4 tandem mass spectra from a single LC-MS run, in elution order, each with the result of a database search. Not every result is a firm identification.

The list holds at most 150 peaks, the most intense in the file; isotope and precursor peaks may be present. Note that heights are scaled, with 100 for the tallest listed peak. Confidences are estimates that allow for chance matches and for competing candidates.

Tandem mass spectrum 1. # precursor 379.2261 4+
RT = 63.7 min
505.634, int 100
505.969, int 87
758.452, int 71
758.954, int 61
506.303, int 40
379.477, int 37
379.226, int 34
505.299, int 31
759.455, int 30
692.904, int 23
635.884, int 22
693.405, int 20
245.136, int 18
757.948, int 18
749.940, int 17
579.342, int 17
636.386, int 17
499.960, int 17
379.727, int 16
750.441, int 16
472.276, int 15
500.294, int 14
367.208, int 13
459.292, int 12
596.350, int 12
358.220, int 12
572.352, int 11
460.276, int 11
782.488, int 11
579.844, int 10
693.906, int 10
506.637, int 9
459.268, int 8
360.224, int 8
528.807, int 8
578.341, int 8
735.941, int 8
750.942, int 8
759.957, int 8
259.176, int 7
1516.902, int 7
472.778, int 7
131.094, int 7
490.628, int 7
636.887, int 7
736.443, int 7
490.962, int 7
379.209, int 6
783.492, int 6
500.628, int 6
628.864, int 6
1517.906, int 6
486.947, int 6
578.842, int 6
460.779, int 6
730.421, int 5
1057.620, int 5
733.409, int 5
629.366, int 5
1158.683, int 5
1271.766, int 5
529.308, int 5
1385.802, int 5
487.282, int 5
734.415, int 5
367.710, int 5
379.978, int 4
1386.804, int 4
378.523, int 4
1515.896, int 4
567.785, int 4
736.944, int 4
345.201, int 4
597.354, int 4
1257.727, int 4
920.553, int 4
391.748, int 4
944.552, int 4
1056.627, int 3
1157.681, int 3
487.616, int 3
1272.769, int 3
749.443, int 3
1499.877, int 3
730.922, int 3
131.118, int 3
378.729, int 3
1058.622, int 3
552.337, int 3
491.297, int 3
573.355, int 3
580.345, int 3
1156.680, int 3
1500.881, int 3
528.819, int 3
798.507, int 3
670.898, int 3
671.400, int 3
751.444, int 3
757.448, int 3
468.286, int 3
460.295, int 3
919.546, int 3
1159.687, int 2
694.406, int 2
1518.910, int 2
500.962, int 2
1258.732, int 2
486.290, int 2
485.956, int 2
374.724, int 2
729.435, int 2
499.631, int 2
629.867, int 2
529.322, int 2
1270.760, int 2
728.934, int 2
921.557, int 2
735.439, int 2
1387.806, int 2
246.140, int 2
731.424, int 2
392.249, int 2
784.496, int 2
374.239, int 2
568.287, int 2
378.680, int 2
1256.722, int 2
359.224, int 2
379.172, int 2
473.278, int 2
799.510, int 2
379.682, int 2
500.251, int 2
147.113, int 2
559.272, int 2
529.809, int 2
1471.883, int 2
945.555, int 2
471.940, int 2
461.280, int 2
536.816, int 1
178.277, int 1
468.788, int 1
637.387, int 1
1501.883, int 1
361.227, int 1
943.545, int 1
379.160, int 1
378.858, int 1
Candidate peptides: {"LQTVHHIPLTINK": "near certain"}
Modifications: none; Explained intensity: 44%; Cleavages seen: 11 of 12; From protein: Breakpoint cluster region protein (Bcr, Q6PAJ1); Measured neutral mass: 1512.875 Da; Order taken from the database: I7-P8
Annotation:
147.113 y1
374.239 y3
798.507 y7
131.094 z1
245.136 z2
358.220 z3
459.268 z4
572.352 z5
782.488 z7
391.748 z7 2+
919.546 z8
460.276 z8 2+
528.807 z9 2+
578.341 z10 2+
1256.722 z11
628.864 z11 2+
131.118 c1
259.176 c2
360.224 c3
459.292 c4
596.350 c5
367.208 c6 2+
943.545 c8
472.276 c8 2+
1056.627 c9
528.819 c9 2+
1157.681 c10
579.342 c10 2+
1270.760 c11
635.884 c11 2+
692.904 c12 2+
783.492 z7+H
920.553 z8+H
1057.620 z9+H
1156.680 z10+H
1257.727 z11+H
379.226 parent 4+
505.299 parent 3+
757.448 parent 2+
246.140 z2 M+1
359.224 z3 M+1
361.227 c3 M+1
367.710 c6 2+ M+1
379.477 parent 4+ M+1
379.727 parent 4+ M+2
379.978 parent 4+ M+3
392.249 z7 2+ M+1
460.295 c4 M+1
460.779 z8 2+ M+1
461.280 z8 2+ M+2
472.778 c8 2+ M+1
473.278 c8 2+ M+2
529.308 z9 2+ M+1
529.322 c9 2+ M+1
529.809 z9 2+ M+2
573.355 z5 M+1
578.842 z10 2+ M+1
579.844 c10 2+ M+1
580.345 c10 2+ M+2
597.354 c5 M+1
629.366 z11 2+ M+1
629.867 z11 2+ M+2
636.386 c11 2+ M+1
636.887 c11 2+ M+2
637.387 c11 2+ M+3
693.405 c12 2+ M+1
693.906 c12 2+ M+2
694.406 c12 2+ M+3
784.496 z7+H M+1
799.510 y7 M+1
921.557 z8+H M+1
1058.622 z9+H M+1
1158.683 c10 M+1
1159.687 c10 M+2
1258.732 z11+H M+1

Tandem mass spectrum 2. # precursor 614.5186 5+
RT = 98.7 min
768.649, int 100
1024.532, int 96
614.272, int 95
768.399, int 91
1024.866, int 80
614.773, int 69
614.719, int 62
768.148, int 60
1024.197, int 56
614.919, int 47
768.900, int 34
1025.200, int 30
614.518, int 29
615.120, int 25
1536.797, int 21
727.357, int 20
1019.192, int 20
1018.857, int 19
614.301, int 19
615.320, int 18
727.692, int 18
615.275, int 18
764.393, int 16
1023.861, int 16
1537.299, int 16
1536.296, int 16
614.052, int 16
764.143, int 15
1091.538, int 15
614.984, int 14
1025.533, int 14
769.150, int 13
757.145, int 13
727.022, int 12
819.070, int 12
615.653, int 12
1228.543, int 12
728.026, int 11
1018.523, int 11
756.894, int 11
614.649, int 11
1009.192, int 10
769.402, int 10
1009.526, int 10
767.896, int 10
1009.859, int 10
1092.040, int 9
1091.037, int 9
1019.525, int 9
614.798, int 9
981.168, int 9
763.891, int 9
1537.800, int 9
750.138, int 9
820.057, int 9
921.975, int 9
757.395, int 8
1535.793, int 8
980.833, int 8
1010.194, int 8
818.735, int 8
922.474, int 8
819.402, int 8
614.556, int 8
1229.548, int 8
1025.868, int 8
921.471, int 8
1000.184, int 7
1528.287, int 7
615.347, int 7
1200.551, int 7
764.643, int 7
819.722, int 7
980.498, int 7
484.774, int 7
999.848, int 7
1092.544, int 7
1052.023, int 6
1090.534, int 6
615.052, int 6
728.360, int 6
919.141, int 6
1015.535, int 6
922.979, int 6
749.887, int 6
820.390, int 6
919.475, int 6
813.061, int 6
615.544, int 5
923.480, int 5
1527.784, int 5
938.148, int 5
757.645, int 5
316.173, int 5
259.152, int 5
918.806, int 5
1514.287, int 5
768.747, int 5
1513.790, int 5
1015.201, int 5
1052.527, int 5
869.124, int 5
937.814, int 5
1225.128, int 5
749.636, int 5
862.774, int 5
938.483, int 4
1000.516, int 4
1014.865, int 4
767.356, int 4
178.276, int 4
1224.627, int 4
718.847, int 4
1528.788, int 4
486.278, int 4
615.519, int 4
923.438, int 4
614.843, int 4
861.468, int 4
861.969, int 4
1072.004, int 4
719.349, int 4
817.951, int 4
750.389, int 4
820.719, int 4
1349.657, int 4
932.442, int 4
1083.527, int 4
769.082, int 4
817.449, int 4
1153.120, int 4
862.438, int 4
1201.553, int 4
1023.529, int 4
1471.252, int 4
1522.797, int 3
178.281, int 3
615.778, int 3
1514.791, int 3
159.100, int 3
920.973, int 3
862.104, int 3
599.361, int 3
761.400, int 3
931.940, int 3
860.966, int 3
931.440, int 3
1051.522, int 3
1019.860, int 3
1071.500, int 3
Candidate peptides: {"GYVEEATLEDKPSQTSHIVFVVHGIGQK": "very likely"}
Modifications: none; Explained intensity: 13%; Cleavages seen: 7 of 27; From protein: Phospholipase DDHD1 (Ddhd1, Q80YA3); Measured neutral mass: 3067.557 Da; Order taken from the database: G1-P12, Q14-V19, F20-H23, G24-I25
Annotation:
259.152 z2
316.173 z3
486.278 z5
484.774 z9 2+
817.449 z15 2+
860.966 z16 2+
1349.657 c12
718.847 c13 2+
1051.522 c19 2+
862.104 c23 3+
918.806 c25 3+
937.814 c26 3+
980.498 c27 3+
614.518 parent 5+
767.896 parent 4+
1023.529 parent 3+
614.719 parent 5+ M+1
719.349 c13 2+ M+1
817.951 z15 2+ M+1
861.468 z16 2+ M+1
861.969 z16 2+ M+2
862.438 c23 3+ M+1
862.774 c23 3+ M+2
919.141 c25 3+ M+1
919.475 c25 3+ M+2
938.148 c26 3+ M+1
938.483 c26 3+ M+2
980.833 c27 3+ M+1
981.168 c27 3+ M+2
1052.023 c19 2+ M+1
1052.527 c19 2+ M+2

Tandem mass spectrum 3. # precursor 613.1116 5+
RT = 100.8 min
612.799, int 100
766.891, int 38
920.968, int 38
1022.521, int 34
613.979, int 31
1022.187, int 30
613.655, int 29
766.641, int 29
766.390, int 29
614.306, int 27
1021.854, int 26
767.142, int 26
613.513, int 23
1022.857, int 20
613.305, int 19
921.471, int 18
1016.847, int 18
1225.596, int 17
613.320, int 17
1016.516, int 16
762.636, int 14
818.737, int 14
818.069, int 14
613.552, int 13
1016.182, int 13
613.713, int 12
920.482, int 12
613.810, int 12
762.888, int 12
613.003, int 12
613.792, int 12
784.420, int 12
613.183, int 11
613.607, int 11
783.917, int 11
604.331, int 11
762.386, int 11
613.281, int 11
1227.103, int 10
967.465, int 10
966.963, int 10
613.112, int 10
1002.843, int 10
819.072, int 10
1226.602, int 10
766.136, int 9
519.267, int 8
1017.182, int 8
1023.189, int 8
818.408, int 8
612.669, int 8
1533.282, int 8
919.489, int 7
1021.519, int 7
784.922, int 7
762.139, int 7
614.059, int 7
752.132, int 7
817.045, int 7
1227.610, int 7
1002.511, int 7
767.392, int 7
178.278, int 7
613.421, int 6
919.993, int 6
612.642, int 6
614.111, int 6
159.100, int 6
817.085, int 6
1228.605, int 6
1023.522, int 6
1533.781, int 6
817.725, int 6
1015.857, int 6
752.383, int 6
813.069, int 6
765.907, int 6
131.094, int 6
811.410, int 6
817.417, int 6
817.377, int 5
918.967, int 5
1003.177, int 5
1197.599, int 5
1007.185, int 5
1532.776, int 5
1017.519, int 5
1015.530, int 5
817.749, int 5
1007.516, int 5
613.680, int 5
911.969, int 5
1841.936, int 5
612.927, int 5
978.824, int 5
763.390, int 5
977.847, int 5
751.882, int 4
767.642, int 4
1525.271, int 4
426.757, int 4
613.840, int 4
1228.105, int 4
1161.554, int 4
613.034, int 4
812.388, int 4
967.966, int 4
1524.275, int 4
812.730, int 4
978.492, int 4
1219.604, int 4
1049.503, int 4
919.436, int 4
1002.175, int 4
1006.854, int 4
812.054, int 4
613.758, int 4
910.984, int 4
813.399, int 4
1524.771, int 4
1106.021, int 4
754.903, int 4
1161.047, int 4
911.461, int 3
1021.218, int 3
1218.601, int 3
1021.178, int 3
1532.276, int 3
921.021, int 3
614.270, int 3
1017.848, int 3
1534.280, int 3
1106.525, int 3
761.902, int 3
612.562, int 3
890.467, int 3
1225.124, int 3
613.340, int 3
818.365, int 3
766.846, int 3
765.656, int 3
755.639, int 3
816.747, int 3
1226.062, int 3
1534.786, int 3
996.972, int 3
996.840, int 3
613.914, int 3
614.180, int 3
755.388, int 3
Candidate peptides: {"YVEC[Carbamidomethyl]FTGPNIM[Oxidation]ALHGM[Oxidation]LINKPPDVGKK": "toss-up"}
Measured neutral mass: 3060.522 Da
Annotation:
131.094 z1
426.757 z8 2+
1106.021 c19 2+
613.112 parent 5+
766.136 parent 4+
1021.178 parent 3+
766.390 parent 4+ M+1
766.641 parent 4+ M+2
766.891 parent 4+ M+3
1021.519 parent 3+ M+1
1106.525 c19 2+ M+1

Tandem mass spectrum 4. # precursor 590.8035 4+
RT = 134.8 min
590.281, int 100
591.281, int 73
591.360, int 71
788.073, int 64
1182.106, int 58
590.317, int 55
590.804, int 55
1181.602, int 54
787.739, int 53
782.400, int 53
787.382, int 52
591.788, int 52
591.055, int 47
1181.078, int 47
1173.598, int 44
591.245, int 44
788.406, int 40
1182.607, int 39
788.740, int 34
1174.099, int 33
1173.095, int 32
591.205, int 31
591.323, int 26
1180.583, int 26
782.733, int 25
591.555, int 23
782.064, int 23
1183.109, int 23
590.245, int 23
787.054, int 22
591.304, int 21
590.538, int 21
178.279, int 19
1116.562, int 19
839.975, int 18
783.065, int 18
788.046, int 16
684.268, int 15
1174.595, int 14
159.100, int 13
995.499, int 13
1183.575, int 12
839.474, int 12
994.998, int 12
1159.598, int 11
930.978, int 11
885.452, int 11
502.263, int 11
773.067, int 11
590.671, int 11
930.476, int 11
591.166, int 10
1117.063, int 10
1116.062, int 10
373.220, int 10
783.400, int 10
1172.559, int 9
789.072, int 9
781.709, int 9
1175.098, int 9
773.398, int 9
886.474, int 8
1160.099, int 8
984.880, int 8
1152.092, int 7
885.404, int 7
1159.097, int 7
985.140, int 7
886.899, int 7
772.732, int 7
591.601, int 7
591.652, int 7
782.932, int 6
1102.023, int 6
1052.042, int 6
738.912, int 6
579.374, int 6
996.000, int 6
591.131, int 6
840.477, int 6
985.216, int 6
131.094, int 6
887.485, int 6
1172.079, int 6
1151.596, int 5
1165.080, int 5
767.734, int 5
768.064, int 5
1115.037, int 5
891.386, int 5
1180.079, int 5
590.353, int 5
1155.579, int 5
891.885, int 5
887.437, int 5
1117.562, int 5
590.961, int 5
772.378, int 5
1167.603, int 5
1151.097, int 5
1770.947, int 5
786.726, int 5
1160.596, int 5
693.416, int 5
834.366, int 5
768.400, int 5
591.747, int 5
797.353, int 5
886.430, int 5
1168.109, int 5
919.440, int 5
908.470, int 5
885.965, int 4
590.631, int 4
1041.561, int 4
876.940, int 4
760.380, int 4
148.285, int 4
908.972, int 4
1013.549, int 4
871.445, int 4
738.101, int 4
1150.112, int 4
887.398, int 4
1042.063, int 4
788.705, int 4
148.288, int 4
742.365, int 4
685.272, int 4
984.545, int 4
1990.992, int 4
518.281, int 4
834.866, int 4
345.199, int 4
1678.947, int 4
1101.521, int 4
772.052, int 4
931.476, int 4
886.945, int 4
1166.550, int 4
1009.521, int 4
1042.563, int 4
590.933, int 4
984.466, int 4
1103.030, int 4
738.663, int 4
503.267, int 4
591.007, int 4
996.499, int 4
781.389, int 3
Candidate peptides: {"DM[Oxidation]GM[Oxidation]VTILVHNTASALRELEK": "very likely"}
Modifications: oxidation on M2 and oxidation on M4; Explained intensity: 12%; Cleavages seen: 6 of 20; From protein: Bifunctional epoxide hydrolase 2 (Ephx2, P34914); Measured neutral mass: 2359.185 Da; Order taken from the database: D1-M2, G3-T6, L8-R17, L19-E20
Annotation:
518.281 y4
131.094 z1
373.220 z3
502.263 z4
839.474 z15 2+
1041.561 z19 2+
684.268 c6
797.353 c7
930.476 c17 2+
994.998 c18 2+
1116.062 c20 2+
1678.947 z15+H
590.804 parent 4+
503.267 z4 M+1
685.272 c6 M+1
839.975 z15 2+ M+1
840.477 z15 2+ M+2
930.978 c17 2+ M+1
931.476 c17 2+ M+2
995.499 c18 2+ M+1
996.000 c18 2+ M+2
996.499 c18 2+ M+3
1042.063 z19 2+ M+1
1042.563 z19 2+ M+2
1116.562 c20 2+ M+1
1117.063 c20 2+ M+2
1117.562 c20 2+ M+3

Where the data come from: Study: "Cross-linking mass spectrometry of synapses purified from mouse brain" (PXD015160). The origin of the sample is Mus musculus. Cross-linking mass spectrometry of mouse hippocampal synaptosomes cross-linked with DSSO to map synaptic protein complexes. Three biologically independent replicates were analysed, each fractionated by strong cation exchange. Experimental condition: material: hippocampal synaptosomes; treatment: DSSO cross-linking. For digestion, trypsin was used. Instrument: LTQ Orbitrap, ETD.